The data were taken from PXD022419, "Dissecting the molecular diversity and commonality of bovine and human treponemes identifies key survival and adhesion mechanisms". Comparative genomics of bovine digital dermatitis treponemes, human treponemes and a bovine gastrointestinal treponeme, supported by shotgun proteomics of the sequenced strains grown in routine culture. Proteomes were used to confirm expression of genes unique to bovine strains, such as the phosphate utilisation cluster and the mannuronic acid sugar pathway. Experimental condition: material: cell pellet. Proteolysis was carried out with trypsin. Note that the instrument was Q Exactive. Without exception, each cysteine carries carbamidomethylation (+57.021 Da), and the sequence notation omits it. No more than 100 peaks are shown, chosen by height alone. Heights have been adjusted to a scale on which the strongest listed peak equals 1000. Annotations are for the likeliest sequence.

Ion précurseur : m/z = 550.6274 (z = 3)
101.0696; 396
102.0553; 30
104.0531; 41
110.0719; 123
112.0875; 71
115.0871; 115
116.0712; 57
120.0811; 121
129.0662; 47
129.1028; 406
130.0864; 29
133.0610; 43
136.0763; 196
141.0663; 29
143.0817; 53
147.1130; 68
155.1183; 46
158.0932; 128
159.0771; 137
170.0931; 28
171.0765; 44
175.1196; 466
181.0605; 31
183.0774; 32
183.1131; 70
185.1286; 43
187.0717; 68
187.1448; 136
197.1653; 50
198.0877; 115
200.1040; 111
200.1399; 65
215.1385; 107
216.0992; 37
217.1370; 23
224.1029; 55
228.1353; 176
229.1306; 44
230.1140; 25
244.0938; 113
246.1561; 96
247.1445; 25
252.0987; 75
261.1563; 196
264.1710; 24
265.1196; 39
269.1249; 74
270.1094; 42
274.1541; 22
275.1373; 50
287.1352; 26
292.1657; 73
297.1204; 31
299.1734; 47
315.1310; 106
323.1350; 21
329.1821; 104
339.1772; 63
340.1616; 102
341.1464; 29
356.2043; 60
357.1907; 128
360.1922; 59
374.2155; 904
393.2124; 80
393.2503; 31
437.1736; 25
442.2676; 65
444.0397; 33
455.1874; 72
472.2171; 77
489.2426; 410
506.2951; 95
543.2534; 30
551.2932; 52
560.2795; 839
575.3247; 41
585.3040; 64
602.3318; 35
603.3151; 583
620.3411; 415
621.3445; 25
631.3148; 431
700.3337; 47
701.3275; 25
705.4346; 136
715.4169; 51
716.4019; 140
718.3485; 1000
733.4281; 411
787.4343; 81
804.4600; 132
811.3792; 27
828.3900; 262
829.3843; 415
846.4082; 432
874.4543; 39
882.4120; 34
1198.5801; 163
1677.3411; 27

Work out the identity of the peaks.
[(718.3485, "y7"), (374.2155, "y3"), (560.2795, "y5"), (603.3151, "b5-NH3"), (175.1196, "y1"), (846.4082, "y8"), (631.3148, "y6"), (620.3411, "b5"), (829.3843, "y8-NH3"), (733.4281, "b6"), (489.2426, "y4"), (101.0696, "Imm-Q"), (828.3900, "y8-H2O"), (136.0763, "Imm-Y"), (228.1353, "int(LN)"), (716.4019, "b6-NH3"), (159.0771, "int(SA)"), (705.4346, "a6"), (187.1448, "int(TL-CO)"), (804.4600, "b7"), (357.1907, "y3-NH3"), (158.0932, "y1-NH3"), (115.0871, "int(AA-CO)"), (198.0877, "int(QS-H2O)"), (244.0938, "int(DQ)"), (200.1040, "int(AQ)"), (215.1385, "int(TL)"), (315.1310, "int(ADQ)"), (329.1821, "int(TLN)"), (246.1561, "y2"), (506.2951, "b4"), (787.4343, "b7-NH3"), (393.2124, "b3"), (472.2171, "y4-NH3"), (269.1249, "int(AQS-H2O)"), (292.1657, "b2"), (112.0875, "Imm-R-NH3"), (187.0717, "int(AD)"), (442.2676, "int(TLNL)"), (200.1399, "int(LN-CO)"), (356.2043, "y3-H2O"), (143.0817, "int(AA)"), (715.4169, "b6-H2O"), (275.1373, "b2-NH3"), (700.3337, "y7-H2O"), (299.1734, "int(NLA)"), (229.1306, "y2-NH3"), (185.1286, "int(LA)"), (265.1196, "int(YT)"), (216.0992, "int(QS)"), (602.3318, "b5-H2O"), (543.2534, "y5-NH3"), (141.0663, "int(SA-H2O)"), (287.1352, "int(AQS)"), (701.3275, "y7-NH3"), (621.3445, "b5 iso1"), (230.1140, "int(SAA)"), (264.1710, "a2"), (274.1541, "b2-H2O")]

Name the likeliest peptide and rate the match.
KYTLNLAQSAADQAR (0.99)

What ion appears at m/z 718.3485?
Peak at m/z 718.3485, assigned y7: the last 7 residues (SAADQAR), charge 1+.

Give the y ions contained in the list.
y1, y2, y3, y4, y5, y6, y7 and y8.

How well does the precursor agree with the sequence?
m/z calculated: 550.6250. Resulting error: +4.3 ppm.

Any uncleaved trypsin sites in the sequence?
missed=1; after K1.